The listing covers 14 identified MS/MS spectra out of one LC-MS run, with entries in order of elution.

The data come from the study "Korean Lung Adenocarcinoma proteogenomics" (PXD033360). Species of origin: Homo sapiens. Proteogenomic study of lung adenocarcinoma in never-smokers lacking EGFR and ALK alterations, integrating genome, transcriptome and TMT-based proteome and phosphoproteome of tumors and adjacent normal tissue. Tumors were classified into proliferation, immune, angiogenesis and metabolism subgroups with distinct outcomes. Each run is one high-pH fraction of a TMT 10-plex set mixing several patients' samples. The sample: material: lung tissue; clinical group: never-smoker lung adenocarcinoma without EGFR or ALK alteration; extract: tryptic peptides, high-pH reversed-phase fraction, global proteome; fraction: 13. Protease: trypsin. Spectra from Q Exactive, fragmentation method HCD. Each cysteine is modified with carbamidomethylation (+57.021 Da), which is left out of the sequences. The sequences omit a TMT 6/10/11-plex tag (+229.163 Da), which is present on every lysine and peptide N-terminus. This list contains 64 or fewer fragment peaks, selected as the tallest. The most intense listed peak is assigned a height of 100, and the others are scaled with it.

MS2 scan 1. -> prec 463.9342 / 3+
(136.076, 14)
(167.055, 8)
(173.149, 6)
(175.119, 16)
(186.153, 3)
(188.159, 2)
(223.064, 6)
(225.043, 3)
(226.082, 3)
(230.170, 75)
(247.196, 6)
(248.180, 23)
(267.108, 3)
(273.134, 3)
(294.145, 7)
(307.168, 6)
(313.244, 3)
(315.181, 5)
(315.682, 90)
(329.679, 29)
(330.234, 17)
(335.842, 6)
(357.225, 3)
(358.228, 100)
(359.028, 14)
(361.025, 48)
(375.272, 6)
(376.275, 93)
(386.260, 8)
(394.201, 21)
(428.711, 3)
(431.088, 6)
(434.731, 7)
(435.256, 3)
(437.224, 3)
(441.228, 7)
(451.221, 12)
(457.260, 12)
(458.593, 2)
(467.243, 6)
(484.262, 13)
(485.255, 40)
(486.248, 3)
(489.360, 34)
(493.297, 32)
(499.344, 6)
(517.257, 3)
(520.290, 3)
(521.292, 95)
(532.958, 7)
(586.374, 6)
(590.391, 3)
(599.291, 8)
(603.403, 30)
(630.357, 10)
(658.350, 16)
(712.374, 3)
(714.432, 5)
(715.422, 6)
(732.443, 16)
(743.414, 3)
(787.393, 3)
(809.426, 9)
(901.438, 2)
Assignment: QYHENIK (confident, 99%)
What each peak is: immonium Y at 136.08, cleaved tag at 230.17, HE internal at 267.11, b3(2+) at 329.68, a1 at 330.23, b1 at 358.23, y1 at 376.28, b4(2+) at 394.20, y5(2+) at 435.26, b5(2+) at 451.22, y2 at 489.36, a2 at 493.30, b2 at 521.29, y3-NH3 at 586.37, y3 at 603.40, a3 at 630.36, b3 at 658.35, y4-H2O at 714.43, y4-NH3 at 715.42, y4 at 732.44, b4 at 787.39, b5 at 901.44

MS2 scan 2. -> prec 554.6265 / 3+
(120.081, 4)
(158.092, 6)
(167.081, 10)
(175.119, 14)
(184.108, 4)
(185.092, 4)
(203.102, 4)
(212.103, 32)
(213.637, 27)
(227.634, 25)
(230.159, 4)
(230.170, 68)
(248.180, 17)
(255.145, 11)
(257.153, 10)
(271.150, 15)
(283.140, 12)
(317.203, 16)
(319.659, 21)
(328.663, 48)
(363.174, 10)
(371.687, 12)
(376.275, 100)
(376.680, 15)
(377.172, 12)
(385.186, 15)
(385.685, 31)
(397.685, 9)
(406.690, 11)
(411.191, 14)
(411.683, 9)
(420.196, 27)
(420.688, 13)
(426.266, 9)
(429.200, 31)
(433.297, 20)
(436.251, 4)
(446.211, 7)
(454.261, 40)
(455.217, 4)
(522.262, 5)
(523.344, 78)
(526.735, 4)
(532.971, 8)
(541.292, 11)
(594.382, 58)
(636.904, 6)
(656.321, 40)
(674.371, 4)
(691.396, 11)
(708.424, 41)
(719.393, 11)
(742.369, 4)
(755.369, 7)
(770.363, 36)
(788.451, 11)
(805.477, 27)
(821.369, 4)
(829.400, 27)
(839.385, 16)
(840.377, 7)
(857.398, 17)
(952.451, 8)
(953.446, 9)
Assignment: SHSDNSPNAFK (confident, 99%)
What each peak is: immonium F at 120.08, SP-H2O internal at 167.08, PN-CO internal at 184.11, SP internal at 185.09, PN internal at 212.10, b2(2+) at 227.63, cleaved tag at 230.17, b3(2+) at 271.15, PNA internal at 283.14, b1 at 317.20, b4-H2O(2+) at 319.66, b4(2+) at 328.66, y1 at 376.28, b5-H2O(2+) at 376.68, b5-NH3(2+) at 377.17, b5(2+) at 385.69, b6-H2O(2+) at 420.20, b6-NH3(2+) at 420.69, a2 at 426.27, b6(2+) at 429.20, b2-H2O at 436.25, b2 at 454.26, y2 at 523.34, b3 at 541.29, y3 at 594.38, b4 at 656.32, y4-NH3 at 691.40, y4 at 708.42, a5 at 742.37, b5 at 770.36, y5-NH3 at 788.45, y5 at 805.48, a6 at 829.40, b6-H2O at 839.39, b6 at 857.40

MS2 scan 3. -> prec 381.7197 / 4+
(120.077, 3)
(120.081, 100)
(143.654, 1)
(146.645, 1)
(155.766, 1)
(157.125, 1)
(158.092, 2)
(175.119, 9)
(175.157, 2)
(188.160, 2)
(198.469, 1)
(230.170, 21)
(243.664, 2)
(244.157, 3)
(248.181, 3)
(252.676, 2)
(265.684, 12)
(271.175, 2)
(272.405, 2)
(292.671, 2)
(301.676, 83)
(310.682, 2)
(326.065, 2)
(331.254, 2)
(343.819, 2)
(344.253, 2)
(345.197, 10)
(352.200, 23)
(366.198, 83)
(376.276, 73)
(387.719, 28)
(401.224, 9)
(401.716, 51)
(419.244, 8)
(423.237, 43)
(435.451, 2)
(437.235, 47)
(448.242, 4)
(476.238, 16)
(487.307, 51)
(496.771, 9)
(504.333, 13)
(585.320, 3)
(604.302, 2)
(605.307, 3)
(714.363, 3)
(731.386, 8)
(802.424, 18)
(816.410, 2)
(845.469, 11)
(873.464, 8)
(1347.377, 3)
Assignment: RTDEAAFQK (confident, 99%)
What each peak is: immonium F at 120.08, cleaved tag at 230.17, y2-NH3(2+) at 244.16, b3-H2O(2+) at 292.67, b3(2+) at 301.68, b4(2+) at 366.20, y1 at 376.28, b5(2+) at 401.72, b6(2+) at 437.24, y2-NH3 at 487.31, y2 at 504.33, b3-NH3 at 585.32, b4-NH3 at 714.36, b4 at 731.39, b5 at 802.42, a6 at 845.47, b6 at 873.46

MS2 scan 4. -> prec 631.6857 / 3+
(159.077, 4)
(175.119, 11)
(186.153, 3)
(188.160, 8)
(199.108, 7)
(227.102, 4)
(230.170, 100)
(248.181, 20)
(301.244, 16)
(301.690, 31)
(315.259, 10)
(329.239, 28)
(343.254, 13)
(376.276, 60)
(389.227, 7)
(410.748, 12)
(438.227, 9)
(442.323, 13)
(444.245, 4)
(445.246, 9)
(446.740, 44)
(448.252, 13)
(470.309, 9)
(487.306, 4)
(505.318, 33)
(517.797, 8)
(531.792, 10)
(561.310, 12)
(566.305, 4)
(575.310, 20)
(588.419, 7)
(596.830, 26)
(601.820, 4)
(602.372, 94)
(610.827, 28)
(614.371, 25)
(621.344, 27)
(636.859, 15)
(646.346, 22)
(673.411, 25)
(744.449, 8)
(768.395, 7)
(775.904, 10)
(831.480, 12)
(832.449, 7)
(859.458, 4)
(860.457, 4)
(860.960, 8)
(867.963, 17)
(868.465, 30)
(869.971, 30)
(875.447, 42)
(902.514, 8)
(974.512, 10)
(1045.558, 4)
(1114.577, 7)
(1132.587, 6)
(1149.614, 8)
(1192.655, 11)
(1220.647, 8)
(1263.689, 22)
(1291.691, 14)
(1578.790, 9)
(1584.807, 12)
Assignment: LYDRDVASAAPEK (confident, 99%)
What each peak is: AS internal at 159.08, PE-CO internal at 199.11, PE internal at 227.10, cleaved tag at 230.17, y3(2+) at 301.69, a1 at 315.26, b1 at 343.25, y1 at 376.28, b4(2+) at 389.23, b5-NH3(2+) at 438.23, b5(2+) at 446.74, y2-H2O at 487.31, y2 at 505.32, b7(2+) at 531.79, b8-H2O(2+) at 566.31, b8(2+) at 575.31, b9-H2O(2+) at 601.82, y3 at 602.37, b9(2+) at 610.83, b3 at 621.34, y10(2+) at 636.86, b10(2+) at 646.35, y4 at 673.41, y5 at 744.45, y12(2+) at 775.90, y6 at 831.48, b5-NH3 at 875.45, y7 at 902.51, b6-NH3 at 974.51, b7-NH3 at 1045.56, b8-NH3 at 1132.59, b8 at 1149.61, a9 at 1192.66, b9 at 1220.65, a10 at 1263.69, b10 at 1291.69

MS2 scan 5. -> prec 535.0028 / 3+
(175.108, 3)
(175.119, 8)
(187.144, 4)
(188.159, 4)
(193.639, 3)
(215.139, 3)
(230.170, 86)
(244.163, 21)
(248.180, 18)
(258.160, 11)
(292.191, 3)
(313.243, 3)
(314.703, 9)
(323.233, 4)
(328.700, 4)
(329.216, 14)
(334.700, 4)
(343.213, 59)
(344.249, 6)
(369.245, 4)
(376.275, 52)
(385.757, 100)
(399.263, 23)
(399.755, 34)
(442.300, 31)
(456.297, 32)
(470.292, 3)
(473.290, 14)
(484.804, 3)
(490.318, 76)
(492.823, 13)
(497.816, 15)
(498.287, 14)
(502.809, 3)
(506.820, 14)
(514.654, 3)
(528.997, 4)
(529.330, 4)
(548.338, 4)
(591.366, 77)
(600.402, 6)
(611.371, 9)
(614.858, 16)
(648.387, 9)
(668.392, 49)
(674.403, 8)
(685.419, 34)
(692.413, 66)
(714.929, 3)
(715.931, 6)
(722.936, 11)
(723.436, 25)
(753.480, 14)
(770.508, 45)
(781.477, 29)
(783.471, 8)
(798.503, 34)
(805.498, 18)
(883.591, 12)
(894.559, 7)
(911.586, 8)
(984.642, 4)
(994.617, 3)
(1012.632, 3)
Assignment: REIGILTTNK (confident, 99%)
What each peak is: LT-CO internal at 187.14, b1(2+) at 193.64, LT internal at 215.14, cleaved tag at 230.17, b2(2+) at 258.16, b3(2+) at 314.70, b4-NH3(2+) at 334.70, b4(2+) at 343.21, y1 at 376.28, b5(2+) at 399.76, b6(2+) at 456.30, y2-NH3 at 473.29, y2 at 490.32, b7-H2O(2+) at 497.82, b2-NH3 at 498.29, b7(2+) at 506.82, p-H2O(3+) at 529.00, p-NH3(3+) at 529.33, b8-H2O(2+) at 548.34, y3 at 591.37, a3 at 600.40, b3-NH3 at 611.37, b4-NH3 at 668.39, y4-H2O at 674.40, b4 at 685.42, y4 at 692.41, a5 at 770.51, b5-NH3 at 781.48, b5 at 798.50, y5 at 805.50, a6 at 883.59, b6-NH3 at 894.56, b6 at 911.59, a7 at 984.64, b7-H2O at 994.62, b7 at 1012.63

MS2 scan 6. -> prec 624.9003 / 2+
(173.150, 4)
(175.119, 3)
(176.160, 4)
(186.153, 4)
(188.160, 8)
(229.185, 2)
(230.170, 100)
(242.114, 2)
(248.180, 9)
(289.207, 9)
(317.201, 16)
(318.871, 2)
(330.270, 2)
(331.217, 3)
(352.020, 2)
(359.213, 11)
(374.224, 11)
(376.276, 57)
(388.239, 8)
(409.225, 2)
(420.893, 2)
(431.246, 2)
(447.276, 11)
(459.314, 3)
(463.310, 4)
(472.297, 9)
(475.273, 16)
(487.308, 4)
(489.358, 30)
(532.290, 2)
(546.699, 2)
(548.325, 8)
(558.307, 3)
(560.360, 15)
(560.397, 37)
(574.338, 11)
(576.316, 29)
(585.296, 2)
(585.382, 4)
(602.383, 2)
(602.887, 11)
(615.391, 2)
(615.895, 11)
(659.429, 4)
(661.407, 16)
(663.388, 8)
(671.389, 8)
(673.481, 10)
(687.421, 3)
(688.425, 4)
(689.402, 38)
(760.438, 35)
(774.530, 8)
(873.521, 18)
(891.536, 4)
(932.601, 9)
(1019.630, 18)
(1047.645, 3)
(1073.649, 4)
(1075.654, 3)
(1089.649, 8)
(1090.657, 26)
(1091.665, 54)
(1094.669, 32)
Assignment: SGTTIALK (confident, 99%)
What each peak is: cleaved tag at 230.17, a1 at 289.21, b1 at 317.20, b2 at 374.22, y1 at 376.28, a3 at 447.28, b3 at 475.27, y2 at 489.36, a4 at 548.33, b4-H2O at 558.31, y3 at 560.40, b4 at 576.32, p-H2O(2+) at 615.90, a5 at 661.41, b5-H2O at 671.39, y4 at 673.48, b5 at 689.40, b6 at 760.44, y5 at 774.53, b7 at 873.52, y7 at 932.60

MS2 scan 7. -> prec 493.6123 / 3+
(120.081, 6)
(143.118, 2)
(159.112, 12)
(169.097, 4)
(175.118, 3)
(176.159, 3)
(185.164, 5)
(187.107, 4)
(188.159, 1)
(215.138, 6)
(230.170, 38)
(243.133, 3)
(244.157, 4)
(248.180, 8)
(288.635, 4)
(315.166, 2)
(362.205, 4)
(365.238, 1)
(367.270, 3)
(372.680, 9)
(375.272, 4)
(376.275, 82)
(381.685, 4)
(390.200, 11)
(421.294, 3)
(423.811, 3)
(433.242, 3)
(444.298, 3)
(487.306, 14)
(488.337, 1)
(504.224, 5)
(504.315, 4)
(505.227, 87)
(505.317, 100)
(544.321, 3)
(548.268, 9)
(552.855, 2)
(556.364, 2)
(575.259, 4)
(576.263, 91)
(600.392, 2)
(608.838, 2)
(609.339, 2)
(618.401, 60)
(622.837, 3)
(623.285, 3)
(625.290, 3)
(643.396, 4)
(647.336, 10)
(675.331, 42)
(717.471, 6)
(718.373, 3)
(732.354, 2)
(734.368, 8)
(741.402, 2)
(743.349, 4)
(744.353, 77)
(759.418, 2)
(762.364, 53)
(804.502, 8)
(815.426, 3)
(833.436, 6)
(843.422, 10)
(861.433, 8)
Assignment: CDAVSVLEK (confident, 99%)
What each peak is: VS-CO internal at 159.11, VS-H2O internal at 169.10, VS internal at 187.11, LE-CO internal at 215.14, cleaved tag at 230.17, LE internal at 243.13, y2-H2O(2+) at 244.16, a1 at 362.21, y1 at 376.28, b1 at 390.20, y2-H2O at 487.31, b2 at 505.23, y2 at 505.32, a3 at 548.27, b3 at 576.26, y3-H2O at 600.39, y3 at 618.40, a4 at 647.34, b4 at 675.33, y4 at 717.47, a5 at 734.37, b5-H2O at 744.35, b5 at 762.36, y5 at 804.50, a6 at 833.44, b6-H2O at 843.42, b6 at 861.43

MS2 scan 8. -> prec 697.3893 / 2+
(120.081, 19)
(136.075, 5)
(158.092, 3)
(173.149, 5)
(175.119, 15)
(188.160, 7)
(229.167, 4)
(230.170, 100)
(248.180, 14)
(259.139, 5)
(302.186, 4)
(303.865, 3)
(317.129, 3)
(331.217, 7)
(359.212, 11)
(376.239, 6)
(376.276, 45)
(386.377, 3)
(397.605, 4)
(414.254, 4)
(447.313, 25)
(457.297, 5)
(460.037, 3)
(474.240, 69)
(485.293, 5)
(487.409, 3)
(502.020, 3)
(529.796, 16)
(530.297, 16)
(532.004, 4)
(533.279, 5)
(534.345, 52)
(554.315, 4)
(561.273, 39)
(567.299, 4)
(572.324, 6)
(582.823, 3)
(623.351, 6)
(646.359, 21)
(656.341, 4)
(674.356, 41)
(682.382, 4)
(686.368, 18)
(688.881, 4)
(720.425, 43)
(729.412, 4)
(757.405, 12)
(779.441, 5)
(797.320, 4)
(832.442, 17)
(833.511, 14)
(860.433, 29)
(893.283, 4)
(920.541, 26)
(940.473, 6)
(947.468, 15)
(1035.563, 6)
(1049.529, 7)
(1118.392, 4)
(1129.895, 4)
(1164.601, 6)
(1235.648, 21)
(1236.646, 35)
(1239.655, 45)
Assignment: EDSLWSAK (confident, 99%)
What each peak is: cleaved tag at 230.17, a1 at 331.22, b1 at 359.21, y1 at 376.28, y2 at 447.31, b2 at 474.24, a3 at 533.28, y3 at 534.35, b3 at 561.27, a4 at 646.36, b4-H2O at 656.34, b4 at 674.36, p-NH3(2+) at 688.88, y4 at 720.43, a5 at 832.44, y5 at 833.51, b5 at 860.43, y6 at 920.54, b6 at 947.47, y7 at 1035.56

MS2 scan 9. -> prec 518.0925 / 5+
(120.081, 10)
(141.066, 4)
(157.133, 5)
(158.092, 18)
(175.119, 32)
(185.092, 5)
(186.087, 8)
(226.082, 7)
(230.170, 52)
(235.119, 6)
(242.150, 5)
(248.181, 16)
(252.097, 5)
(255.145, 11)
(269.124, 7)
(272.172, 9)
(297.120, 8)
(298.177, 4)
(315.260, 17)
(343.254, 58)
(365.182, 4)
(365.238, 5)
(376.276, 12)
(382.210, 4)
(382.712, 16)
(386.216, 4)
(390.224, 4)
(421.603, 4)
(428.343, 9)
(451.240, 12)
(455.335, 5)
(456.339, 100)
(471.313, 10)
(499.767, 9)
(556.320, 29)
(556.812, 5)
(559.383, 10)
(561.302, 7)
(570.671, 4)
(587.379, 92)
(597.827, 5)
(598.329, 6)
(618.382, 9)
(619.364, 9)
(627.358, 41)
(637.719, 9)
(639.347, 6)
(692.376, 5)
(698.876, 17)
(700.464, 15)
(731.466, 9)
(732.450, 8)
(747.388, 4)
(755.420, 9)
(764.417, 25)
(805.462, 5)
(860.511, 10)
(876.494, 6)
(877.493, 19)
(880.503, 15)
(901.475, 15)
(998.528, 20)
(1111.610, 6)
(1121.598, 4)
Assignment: LLMLQNALTTM[+15.9949]LPHHAGLNPR (fairly confident, 90%)
What each peak is: y1-NH3 at 158.09, y1 at 175.12, NA internal at 186.09, cleaved tag at 230.17, PH internal at 235.12, LQ internal at 242.15, y2-NH3 at 255.15, y2 at 272.17, a1 at 315.26, b1 at 343.25, GLNP internal at 382.21, y7(2+) at 382.71, y3 at 386.22, a2 at 428.34, y8(2+) at 451.24, b2 at 456.34, y9(2+) at 499.77, y5 at 556.32, a3 at 559.38, b3 at 587.38, y6 at 627.36, b4 at 700.46, y7-NH3 at 747.39, y7 at 764.42, y8 at 901.48, y9 at 998.53, y10 at 1111.61

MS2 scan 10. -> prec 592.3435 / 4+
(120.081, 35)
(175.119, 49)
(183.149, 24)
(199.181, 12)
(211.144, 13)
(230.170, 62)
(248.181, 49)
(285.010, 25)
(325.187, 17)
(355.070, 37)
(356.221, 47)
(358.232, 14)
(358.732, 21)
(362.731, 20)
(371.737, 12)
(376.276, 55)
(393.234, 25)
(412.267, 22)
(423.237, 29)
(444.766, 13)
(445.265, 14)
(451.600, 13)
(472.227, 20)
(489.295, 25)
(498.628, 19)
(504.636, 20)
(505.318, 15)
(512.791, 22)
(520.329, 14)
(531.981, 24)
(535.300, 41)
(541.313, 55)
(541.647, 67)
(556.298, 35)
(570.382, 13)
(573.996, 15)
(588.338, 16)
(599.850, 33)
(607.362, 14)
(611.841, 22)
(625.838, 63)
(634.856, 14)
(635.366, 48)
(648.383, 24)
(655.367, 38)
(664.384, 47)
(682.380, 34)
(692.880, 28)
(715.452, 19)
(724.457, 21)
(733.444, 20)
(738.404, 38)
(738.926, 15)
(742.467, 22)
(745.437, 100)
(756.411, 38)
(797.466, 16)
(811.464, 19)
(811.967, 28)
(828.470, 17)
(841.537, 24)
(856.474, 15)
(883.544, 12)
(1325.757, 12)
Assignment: IRPDSSRPELLQPLNFVR (fairly confident, 90%)
What each peak is: immonium F at 120.08, y1 at 175.12, cleaved tag at 230.17, PLN internal at 325.19, b4(2+) at 356.22, b9(3+) at 423.24, b11(3+) at 498.63, b7-NH3(2+) at 512.79, y4 at 535.30, b12(3+) at 541.31, b12(3+) iso1 at 541.65, b9-NH3(2+) at 625.84, y5 at 648.38, b10-NH3(2+) at 682.38, b11-NH3(2+) at 738.93, y6 at 745.44, b12(2+) at 811.46, b12(2+) iso1 at 811.97, y14(2+) at 828.47, y7-NH3 at 856.47, y11 at 1325.76

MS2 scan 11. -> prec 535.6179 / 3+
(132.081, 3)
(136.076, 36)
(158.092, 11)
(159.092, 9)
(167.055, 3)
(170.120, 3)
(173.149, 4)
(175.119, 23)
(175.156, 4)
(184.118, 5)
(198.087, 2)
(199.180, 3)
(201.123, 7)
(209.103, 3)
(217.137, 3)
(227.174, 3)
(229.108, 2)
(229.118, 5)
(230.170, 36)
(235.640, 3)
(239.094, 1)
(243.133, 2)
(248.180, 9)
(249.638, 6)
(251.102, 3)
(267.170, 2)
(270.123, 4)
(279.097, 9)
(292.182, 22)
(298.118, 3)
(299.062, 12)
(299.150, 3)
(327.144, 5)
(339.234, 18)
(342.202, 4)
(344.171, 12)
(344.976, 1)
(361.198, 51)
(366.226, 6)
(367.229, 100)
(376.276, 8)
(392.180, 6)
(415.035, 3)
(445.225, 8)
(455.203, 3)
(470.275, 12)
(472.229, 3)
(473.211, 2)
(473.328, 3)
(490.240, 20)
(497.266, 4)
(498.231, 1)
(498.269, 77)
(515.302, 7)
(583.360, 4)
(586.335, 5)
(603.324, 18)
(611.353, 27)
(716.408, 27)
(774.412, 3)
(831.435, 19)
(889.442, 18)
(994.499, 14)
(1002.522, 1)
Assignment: HMIYDLIEWR (confident, 99%)
What each peak is: immonium Y at 136.08, y1-NH3 at 158.09, immonium W at 159.09, y1 at 175.12, b1(2+) at 184.12, LI-CO internal at 199.18, DL-CO internal at 201.12, LI internal at 227.17, DL internal at 229.12, cleaved tag at 230.17, IE internal at 243.13, b2(2+) at 249.64, YD-CO internal at 251.10, YD internal at 279.10, a1 at 339.23, DLI internal at 342.20, y2-NH3 at 344.17, y2 at 361.20, b1 at 367.23, IYD internal at 392.18, b5(2+) at 445.23, a2 at 470.28, y3-H2O at 472.23, y3-NH3 at 473.21, y3 at 490.24, b2 at 498.27, a3 at 583.36, y4 at 603.32, b3 at 611.35, y5 at 716.41, b4 at 774.41, y6 at 831.44, b5 at 889.44, y7 at 994.50, b6 at 1002.52

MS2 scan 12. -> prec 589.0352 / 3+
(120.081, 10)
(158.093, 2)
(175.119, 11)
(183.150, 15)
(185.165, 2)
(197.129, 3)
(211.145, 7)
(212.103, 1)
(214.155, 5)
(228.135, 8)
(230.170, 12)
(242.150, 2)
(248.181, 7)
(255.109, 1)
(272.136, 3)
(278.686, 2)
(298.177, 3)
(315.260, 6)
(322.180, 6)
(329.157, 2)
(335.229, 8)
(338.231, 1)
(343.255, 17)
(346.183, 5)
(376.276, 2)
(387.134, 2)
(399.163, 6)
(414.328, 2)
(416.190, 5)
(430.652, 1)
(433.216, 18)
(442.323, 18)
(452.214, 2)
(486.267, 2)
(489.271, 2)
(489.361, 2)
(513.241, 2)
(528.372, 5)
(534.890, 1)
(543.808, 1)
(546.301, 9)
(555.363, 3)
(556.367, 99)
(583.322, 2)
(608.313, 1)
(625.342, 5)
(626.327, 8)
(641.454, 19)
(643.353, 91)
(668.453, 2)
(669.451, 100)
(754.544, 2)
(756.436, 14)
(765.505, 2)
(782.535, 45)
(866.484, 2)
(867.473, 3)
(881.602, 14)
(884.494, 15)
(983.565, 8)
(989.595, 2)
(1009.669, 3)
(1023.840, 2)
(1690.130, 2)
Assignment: LVNILVQLPLSGNR (confident, 99%)
What each peak is: y1-NH3 at 158.09, y1 at 175.12, LP-CO internal at 183.15, LP internal at 211.15, QL-CO internal at 214.16, NI internal at 228.14, cleaved tag at 230.17, QL internal at 242.15, y2-NH3 at 272.14, PLS internal at 298.18, a1 at 315.26, y6(2+) at 322.18, y3-NH3 at 329.16, b1 at 343.26, y3 at 346.18, a2 at 414.33, y4-NH3 at 416.19, y4 at 433.22, b2 at 442.32, a3 at 528.37, y5 at 546.30, b3 at 556.37, y6-H2O at 625.34, y6-NH3 at 626.33, a4 at 641.45, y6 at 643.35, b4 at 669.45, a5 at 754.54, y7 at 756.44, b5-NH3 at 765.51, b5 at 782.54, y8-H2O at 866.48, y8-NH3 at 867.47, b6 at 881.60, y8 at 884.49, y9 at 983.57, b7 at 1009.67

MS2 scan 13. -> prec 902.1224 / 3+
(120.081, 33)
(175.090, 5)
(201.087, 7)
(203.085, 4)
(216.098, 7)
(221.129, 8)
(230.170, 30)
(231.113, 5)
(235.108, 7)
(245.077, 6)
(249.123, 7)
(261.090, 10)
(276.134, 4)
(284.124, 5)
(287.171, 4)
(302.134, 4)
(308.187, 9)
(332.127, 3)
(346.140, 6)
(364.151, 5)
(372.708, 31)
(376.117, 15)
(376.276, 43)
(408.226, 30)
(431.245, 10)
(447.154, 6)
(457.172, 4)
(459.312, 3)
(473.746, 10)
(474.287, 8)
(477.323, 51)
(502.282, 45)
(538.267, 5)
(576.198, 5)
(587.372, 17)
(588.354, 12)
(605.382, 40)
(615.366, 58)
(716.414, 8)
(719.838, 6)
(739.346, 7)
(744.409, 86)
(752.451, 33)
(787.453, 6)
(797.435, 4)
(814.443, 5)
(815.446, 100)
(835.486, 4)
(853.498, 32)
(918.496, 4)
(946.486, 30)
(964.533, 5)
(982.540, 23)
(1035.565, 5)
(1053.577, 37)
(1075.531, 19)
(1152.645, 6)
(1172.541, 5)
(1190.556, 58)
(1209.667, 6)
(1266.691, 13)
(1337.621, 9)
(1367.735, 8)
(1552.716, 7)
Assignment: GGSAIEAMEDFTGGVAETFQTK (confident, 99%)
What each peak is: immonium F at 120.08, AM-CO internal at 175.09, EA internal at 201.09, AM internal at 203.09, GSA internal at 216.10, FT-CO internal at 221.13, cleaved tag at 230.17, FT-H2O internal at 231.11, ED internal at 245.08, FT internal at 249.12, ME internal at 261.09, FQ internal at 276.13, AET-H2O internal at 284.12, AET internal at 302.13, EAM internal at 332.13, DFT-H2O internal at 346.14, DFT internal at 364.15, MED internal at 376.12, y1 at 376.28, b3 at 431.25, AMED internal at 447.15, y2-H2O at 459.31, a4 at 474.29, y2 at 477.32, b4 at 502.28, y3-H2O at 587.37, y3-NH3 at 588.35, y3 at 605.38, b5 at 615.37, a6 at 716.41, b6 at 744.41, y4 at 752.45, a7 at 787.45, b7-H2O at 797.44, b7 at 815.45, y5-H2O at 835.49, y5 at 853.50, a8 at 918.50, b8 at 946.49, y6-H2O at 964.53, y6 at 982.54, y7-H2O at 1035.57, y7 at 1053.58, b9 at 1075.53, y8 at 1152.65, b10-H2O at 1172.54, b10 at 1190.56, y9 at 1209.67, y10 at 1266.69, b11 at 1337.62, y11 at 1367.74, b14 at 1552.72

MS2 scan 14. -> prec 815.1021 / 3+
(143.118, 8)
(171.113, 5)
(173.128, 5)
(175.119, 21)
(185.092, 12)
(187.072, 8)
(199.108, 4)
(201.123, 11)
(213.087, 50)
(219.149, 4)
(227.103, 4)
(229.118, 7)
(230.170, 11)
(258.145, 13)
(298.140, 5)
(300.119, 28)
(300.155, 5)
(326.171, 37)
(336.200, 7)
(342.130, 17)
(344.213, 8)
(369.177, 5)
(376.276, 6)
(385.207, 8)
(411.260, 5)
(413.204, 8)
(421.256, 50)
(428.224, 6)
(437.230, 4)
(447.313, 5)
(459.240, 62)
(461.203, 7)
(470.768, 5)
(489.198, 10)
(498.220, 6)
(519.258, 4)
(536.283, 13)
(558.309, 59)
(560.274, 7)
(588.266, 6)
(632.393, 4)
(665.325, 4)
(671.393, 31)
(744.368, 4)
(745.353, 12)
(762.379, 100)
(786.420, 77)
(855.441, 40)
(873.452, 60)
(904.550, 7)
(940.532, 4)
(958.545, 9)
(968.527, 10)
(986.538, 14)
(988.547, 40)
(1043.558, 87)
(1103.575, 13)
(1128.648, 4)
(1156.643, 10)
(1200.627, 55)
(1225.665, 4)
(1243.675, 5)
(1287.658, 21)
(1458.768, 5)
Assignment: NDVLDSLGISPDLLPEDFVR (confident, 99%)
What each peak is: LG-CO internal at 143.12, LG internal at 171.11, SL-CO internal at 173.13, y1 at 175.12, SP internal at 185.09, PE-CO internal at 199.11, SL internal at 201.12, PD internal at 213.09, PE internal at 227.10, LD internal at 229.12, cleaved tag at 230.17, SLG internal at 258.15, SPD internal at 300.12, PDL internal at 326.17, PED internal at 342.13, b1 at 344.21, ISPD internal at 413.20, y3 at 421.26, b2 at 459.24, PEDF internal at 489.20, y4-NH3 at 519.26, y4 at 536.28, b3 at 558.31, PEDFV internal at 588.27, y5 at 665.33, b4 at 671.39, y6-H2O at 744.37, y6-NH3 at 745.35, y6 at 762.38, b5 at 786.42, b6-H2O at 855.44, b6 at 873.45, a7 at 958.55, b7-H2O at 968.53, b7 at 986.54, y8 at 988.55, b8 at 1043.56, y9 at 1103.58, a9 at 1128.65, b9 at 1156.64, y10 at 1200.63, b10-H2O at 1225.67, b10 at 1243.68, y11 at 1287.66